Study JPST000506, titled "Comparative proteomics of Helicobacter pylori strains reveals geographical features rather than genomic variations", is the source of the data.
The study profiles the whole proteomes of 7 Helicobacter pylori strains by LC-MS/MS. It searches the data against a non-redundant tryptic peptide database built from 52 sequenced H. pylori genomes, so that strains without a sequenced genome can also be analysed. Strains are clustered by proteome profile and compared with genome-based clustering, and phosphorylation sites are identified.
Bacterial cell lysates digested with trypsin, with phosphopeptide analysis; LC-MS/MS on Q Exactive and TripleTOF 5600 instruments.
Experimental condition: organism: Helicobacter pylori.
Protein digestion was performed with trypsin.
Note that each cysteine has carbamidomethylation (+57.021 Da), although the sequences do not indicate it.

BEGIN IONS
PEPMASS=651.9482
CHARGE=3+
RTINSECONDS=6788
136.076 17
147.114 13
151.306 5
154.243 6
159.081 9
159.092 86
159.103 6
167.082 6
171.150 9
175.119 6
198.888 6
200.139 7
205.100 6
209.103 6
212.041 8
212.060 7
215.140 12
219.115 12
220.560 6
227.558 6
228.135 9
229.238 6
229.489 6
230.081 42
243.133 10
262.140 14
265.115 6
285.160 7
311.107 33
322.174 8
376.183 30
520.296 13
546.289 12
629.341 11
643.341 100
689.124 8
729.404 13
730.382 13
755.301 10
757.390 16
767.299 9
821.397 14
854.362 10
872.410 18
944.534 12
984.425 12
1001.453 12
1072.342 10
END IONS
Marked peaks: y6+ (643.341); W immonium (159.092); b2+ (311.107); y3+ (376.183); y8+ (872.410); Y immonium (136.076); y7+ (757.390); y2+ (262.140); y1+ (147.114); y5+ (546.289); y9-NH3+ (984.425); y9+ (1001.453); b6+ (767.299); internal IN (228.135); y6++ (322.174); internal IN-CO (200.139)
Suggested sequence: YM[Oxidation]VENNWEDNPGINDK
Probability: 99%
Chemical formula: C83H120N22O31S
Precursor error: +0.9 ppm
Cleavages seen: 10 of 15
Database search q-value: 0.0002
Stretches of unproven order: Y1-M2, V3-N6, G12-I13